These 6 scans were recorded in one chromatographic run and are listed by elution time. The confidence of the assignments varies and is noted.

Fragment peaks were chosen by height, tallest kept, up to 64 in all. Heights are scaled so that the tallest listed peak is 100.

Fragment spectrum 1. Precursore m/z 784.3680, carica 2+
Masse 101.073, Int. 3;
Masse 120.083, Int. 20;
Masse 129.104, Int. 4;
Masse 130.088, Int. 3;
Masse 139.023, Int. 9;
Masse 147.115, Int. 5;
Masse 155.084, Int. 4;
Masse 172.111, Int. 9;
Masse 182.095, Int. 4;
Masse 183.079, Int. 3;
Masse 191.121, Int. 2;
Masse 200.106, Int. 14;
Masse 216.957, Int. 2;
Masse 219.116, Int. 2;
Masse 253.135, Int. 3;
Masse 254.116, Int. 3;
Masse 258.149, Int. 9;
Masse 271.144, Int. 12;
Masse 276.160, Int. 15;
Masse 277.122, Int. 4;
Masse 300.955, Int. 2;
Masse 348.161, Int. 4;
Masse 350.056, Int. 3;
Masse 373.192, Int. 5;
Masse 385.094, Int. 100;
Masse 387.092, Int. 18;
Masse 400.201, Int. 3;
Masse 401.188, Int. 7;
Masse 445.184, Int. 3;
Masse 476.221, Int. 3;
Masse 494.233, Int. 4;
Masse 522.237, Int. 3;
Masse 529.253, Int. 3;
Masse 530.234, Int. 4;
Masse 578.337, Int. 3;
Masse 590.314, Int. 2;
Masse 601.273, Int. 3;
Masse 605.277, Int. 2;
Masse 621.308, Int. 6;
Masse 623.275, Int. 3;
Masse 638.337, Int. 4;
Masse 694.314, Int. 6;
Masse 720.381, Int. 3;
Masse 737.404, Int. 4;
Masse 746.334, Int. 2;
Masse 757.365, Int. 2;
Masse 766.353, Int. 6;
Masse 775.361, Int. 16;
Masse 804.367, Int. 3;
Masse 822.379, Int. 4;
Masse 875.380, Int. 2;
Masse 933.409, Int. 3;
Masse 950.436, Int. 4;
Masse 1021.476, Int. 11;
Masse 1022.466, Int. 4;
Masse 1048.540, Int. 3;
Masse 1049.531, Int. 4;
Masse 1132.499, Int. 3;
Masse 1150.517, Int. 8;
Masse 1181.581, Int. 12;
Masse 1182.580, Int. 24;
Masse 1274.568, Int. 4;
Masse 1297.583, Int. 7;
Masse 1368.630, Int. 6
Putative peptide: QAAFEAQQAEW(+31.99)EK
Match probability: 90%
Other candidates: n/a
Formula: C68H98N18O25
Calculated monoisotopic mass: 1566.6951 Da
Precursor error: +16.8 ppm
Matched intensity: 49%
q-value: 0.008
Explained peaks: 101.073 (a1) | 120.083 (imm F) | 129.104 (y1-H2O) | 130.088 (y1-NH3) | 147.115 (y1) | 172.111 (a2) | 182.095 (b2-H2O) | 183.079 (b2-NH3) | 191.121 (int(AF-CO)) | 200.106 (b2) | 219.116 (int(AF)) | 253.135 (b3-H2O) | 254.116 (b3-NH3) | 258.149 (y2-H2O) | 271.144 (b3) | 276.160 (y2) | 277.122 (int(FE)) | 348.161 (int(AFE)) | 400.201 (b4-H2O) | 401.188 (b4-NH3) | 476.221 (y3-H2O) | 494.233 (y3) | 529.253 (b5-H2O) | 530.234 (b5-NH3) | 601.273 (b6-NH3) | 623.275 (y4) | 694.314 (y5) | 775.361 (parent-H2O++) | 804.367 (y6-H2O) | 822.379 (y6) | 933.409 (y7-NH3) | 950.436 (y7) | 1021.476 (y8) | 1132.499 (y9-H2O) | 1150.517 (y9) | 1274.568 (b11-H2O) | 1297.583 (y10) | 1368.630 (y11)

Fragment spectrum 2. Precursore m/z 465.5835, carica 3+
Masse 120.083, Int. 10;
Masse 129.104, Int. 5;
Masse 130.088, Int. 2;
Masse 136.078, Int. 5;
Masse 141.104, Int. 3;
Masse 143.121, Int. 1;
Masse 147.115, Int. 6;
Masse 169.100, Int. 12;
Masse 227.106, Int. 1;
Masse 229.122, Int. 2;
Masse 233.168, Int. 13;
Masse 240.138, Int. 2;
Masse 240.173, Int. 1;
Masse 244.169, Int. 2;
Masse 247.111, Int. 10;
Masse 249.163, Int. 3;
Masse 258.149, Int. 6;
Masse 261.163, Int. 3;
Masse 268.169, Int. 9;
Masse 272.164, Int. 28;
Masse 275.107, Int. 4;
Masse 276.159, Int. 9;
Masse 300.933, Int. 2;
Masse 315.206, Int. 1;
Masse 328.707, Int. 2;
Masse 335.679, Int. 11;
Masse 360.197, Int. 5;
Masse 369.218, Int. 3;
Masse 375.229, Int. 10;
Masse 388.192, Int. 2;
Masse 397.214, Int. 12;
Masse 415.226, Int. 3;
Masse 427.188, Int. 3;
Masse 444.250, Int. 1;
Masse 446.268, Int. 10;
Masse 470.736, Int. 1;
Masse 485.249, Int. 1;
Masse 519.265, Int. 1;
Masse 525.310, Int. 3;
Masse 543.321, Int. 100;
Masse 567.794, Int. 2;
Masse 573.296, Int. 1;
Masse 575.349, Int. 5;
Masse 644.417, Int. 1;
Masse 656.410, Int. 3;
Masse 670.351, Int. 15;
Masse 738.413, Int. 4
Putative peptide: no reliable match

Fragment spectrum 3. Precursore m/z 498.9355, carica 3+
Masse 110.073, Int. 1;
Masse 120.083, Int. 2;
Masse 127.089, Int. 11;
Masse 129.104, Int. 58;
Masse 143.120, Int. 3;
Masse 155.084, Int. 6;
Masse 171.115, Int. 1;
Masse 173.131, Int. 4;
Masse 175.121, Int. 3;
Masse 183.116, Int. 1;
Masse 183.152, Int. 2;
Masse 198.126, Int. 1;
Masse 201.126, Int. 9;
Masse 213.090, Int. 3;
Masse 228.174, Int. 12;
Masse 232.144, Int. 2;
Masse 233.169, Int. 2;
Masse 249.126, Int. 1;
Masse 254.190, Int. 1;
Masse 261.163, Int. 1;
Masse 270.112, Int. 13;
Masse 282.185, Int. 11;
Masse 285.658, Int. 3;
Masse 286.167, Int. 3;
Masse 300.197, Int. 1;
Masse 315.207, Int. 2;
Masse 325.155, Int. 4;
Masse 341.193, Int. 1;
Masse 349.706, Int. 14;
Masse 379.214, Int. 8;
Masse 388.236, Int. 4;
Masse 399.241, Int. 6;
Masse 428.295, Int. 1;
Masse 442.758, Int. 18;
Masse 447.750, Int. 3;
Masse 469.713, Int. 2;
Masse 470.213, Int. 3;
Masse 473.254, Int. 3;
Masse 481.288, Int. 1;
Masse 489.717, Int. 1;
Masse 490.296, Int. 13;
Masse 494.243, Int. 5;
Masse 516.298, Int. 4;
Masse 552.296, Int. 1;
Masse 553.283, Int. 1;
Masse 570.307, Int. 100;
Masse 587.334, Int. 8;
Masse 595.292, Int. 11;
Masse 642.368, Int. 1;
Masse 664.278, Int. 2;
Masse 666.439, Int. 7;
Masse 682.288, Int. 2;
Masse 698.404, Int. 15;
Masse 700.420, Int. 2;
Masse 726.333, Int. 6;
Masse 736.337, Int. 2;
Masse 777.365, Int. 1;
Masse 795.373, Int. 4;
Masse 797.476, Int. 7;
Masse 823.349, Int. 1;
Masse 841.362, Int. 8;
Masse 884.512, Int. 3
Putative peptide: HEQN(+0.98)ATLIAQGVGR
Match probability: 85%
Other candidates: HEQ(+0.98)NATLIAQGVGR, 15%
Formula: C62H103N21O22
Calculated monoisotopic mass: 1493.7587 Da
Precursor error: +17.4 ppm
Matched intensity: 32%
Explained peaks (first sequence): 110.073 (imm H) | 175.121 (y1) | 232.144 (y2) | 285.658 (y6-NH3++) | 388.236 (y4) | 516.298 (y5) | 570.307 (y6-NH3) | 587.334 (y6) | 664.278 (b6-H2O) | 682.288 (b6) | 700.420 (y7) | 777.365 (b7-H2O) | 795.373 (b7)

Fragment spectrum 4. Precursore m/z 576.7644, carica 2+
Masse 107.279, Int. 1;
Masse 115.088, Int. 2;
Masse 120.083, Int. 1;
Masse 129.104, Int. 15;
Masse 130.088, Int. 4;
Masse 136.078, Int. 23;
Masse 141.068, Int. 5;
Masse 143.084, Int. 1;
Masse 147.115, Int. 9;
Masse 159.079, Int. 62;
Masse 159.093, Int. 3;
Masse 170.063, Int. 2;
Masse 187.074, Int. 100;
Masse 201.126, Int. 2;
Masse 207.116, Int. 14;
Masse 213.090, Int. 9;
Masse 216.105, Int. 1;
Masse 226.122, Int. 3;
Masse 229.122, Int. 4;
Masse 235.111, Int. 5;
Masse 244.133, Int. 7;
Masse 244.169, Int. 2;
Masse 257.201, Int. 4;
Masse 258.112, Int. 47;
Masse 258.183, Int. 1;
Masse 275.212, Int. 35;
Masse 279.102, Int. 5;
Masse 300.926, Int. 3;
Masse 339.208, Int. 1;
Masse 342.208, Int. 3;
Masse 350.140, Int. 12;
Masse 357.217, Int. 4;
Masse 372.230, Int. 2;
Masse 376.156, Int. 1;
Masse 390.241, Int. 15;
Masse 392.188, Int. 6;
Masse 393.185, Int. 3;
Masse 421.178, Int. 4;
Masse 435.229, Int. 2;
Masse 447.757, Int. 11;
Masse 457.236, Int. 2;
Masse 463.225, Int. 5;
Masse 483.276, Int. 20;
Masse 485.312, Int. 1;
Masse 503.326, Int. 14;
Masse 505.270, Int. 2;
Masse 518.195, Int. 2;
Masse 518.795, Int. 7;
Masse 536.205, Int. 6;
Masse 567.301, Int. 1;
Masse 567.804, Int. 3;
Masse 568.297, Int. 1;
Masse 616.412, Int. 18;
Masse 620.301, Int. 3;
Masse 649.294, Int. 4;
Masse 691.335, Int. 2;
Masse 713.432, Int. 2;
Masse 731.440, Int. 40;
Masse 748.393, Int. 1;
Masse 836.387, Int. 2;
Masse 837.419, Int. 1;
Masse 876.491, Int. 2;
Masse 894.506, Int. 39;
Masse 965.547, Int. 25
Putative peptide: WESDENFPK isolated at M+1
Match probability: 65%
Other candidates: none of these, 35%
Explained peaks: 120.083 (imm F) | 129.104 (y1-H2O) | 130.088 (y1-NH3) | 147.115 (y1) | 159.093 (imm W) | 244.169 (y2) | 518.195 (b4) | 836.387 (y7)

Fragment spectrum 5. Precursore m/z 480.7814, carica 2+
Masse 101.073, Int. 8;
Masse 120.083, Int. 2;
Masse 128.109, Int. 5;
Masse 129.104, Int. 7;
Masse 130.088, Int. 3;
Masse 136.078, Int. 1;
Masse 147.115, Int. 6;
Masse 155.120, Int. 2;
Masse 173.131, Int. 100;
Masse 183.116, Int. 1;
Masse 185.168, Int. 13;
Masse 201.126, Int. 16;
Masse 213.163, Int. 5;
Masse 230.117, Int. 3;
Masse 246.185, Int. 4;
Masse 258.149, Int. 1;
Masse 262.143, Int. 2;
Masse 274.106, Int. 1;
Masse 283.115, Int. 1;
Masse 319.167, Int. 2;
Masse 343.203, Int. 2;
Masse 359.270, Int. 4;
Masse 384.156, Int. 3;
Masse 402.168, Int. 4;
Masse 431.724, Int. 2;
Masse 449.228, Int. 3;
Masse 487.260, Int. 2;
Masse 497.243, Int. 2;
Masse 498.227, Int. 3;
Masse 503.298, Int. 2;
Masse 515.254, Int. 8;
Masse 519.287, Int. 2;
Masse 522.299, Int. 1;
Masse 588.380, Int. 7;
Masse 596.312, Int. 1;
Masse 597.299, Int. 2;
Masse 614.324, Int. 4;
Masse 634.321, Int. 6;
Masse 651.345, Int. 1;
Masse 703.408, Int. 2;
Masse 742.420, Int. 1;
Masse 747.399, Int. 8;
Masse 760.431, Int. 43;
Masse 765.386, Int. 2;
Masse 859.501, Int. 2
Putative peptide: TVGDTQLVK
Match probability: 99%
Other candidates: n/a
Formula: C41H73N11O15
Calculated monoisotopic mass: 959.5288 Da
Precursor error: +20.3 ppm
Matched intensity: 77%
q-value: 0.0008
Explained peaks: 101.073 (imm Q) | 129.104 (y1-H2O) | 130.088 (y1-NH3) | 147.115 (y1) | 173.131 (a2) | 183.116 (b2-H2O) | 185.168 (int(LV-CO)) | 201.126 (b2) | 213.163 (int(LV)) | 230.117 (int(TQ)) | 246.185 (y2) | 258.149 (b3) | 274.106 (int(GDT)) | 343.203 (y6-H2O++) | 359.270 (y3) | 402.168 (int(GDTQ)) | 588.380 (y5) | 703.408 (y6) | 742.420 (y7-H2O) | 760.431 (y7) | 859.501 (y8)

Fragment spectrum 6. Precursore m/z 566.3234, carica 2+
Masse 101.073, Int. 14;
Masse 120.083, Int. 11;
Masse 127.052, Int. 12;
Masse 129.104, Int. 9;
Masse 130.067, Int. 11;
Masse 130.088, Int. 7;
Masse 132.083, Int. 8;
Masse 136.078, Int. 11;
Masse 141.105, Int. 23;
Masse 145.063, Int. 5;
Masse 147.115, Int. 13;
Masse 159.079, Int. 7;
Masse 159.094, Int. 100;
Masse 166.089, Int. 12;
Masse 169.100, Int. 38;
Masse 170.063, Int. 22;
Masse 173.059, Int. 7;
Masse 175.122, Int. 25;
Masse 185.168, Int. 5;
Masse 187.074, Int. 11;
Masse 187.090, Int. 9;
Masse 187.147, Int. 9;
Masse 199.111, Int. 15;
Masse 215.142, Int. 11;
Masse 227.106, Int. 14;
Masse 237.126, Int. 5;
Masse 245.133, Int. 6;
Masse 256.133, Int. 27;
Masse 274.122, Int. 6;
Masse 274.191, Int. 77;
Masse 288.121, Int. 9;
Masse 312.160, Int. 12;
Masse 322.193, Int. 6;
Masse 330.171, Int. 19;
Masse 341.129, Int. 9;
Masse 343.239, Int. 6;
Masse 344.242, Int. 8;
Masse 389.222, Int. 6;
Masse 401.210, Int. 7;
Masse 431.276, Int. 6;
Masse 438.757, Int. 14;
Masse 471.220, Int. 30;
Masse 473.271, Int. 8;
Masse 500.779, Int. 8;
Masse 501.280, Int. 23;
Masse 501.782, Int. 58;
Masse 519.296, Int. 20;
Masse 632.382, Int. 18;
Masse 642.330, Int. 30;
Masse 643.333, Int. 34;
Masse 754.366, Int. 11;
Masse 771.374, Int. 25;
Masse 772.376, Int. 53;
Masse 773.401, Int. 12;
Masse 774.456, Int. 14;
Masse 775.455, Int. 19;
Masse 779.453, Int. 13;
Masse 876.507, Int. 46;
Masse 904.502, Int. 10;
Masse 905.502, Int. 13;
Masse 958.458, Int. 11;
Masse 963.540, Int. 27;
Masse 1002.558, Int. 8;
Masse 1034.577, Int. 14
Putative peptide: PASPFITSGVR
Match probability: 99%
Other candidates: n/a
Formula: C51H82N14O15
Calculated monoisotopic mass: 1130.6084 Da
Precursor error: +21.0 ppm
Matched intensity: 34%
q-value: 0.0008
Explained peaks: 120.083 (imm F) | 141.105 (a2) | 169.100 (b2) | 175.122 (y1) | 256.133 (b3) | 274.191 (y2) | 438.757 (y8++) | 473.271 (y9-H2O++) | 501.280 (y5-H2O) | 519.296 (y5) | 632.382 (y6) | 779.453 (y7) | 876.507 (y8) | 963.540 (y9) | 1034.577 (y10)

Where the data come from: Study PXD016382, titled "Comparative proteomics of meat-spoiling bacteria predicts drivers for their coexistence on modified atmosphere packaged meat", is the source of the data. Conditions of this sample: material: bacterial cells; medium: meat simulation medium; time: exponential growth phase. Proteins were subjected to digestion with trypsin. The instrument was Q Exactive HF-X, and the fragmentation method was HCD.